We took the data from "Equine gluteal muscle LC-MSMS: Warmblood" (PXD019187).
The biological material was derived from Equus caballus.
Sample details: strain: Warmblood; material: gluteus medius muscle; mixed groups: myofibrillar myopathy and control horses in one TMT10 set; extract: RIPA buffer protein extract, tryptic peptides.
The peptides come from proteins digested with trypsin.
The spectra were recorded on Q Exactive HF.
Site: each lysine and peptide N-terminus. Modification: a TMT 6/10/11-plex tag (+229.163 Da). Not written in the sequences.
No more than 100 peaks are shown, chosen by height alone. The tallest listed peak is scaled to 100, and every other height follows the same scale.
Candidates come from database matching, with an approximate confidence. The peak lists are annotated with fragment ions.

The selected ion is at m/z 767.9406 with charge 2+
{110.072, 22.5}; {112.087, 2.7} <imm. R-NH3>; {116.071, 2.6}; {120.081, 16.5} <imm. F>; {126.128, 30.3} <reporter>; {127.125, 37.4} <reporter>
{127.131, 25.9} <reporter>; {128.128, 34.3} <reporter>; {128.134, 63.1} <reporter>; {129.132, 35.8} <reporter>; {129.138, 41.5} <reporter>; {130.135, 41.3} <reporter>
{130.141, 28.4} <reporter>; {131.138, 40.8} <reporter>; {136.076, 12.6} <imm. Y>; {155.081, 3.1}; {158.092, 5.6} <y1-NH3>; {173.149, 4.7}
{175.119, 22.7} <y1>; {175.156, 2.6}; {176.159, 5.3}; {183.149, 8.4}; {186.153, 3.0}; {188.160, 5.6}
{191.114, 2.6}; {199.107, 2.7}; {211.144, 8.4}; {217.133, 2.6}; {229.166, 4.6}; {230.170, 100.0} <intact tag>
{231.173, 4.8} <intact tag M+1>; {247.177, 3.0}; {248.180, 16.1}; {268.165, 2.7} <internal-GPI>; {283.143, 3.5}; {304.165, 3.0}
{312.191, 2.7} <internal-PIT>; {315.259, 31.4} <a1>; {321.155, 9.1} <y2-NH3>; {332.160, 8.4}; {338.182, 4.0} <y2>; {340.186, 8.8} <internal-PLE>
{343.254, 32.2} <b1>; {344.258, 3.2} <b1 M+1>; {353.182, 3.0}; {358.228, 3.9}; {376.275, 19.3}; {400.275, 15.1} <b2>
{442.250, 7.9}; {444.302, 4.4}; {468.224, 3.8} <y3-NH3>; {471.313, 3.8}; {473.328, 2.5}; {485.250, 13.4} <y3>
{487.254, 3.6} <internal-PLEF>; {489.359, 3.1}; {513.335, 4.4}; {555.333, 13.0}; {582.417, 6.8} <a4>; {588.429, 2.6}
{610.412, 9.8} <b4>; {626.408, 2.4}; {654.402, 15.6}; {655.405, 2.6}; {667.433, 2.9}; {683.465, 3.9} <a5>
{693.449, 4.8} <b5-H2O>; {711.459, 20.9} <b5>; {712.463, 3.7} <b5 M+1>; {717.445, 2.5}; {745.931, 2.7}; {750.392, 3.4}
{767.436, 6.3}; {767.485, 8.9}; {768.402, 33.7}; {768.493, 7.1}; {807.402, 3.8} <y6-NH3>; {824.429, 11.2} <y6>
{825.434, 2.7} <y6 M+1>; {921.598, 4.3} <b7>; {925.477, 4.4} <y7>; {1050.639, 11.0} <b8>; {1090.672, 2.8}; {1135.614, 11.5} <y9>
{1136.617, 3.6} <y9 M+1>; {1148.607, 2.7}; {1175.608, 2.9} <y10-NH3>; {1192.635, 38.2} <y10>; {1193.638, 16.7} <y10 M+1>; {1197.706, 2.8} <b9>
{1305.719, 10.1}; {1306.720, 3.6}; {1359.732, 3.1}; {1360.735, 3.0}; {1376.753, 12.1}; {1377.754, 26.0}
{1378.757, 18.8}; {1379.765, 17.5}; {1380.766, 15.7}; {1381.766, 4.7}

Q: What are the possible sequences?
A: IGPITPLEFYR (0.99)

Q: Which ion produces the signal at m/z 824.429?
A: m/z 824.429 is due to y6, that is, the last 6 residues (PLEFYR), charge 1+.

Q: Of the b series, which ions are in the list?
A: b1, b2, b4, b5, b7, b8 and b9.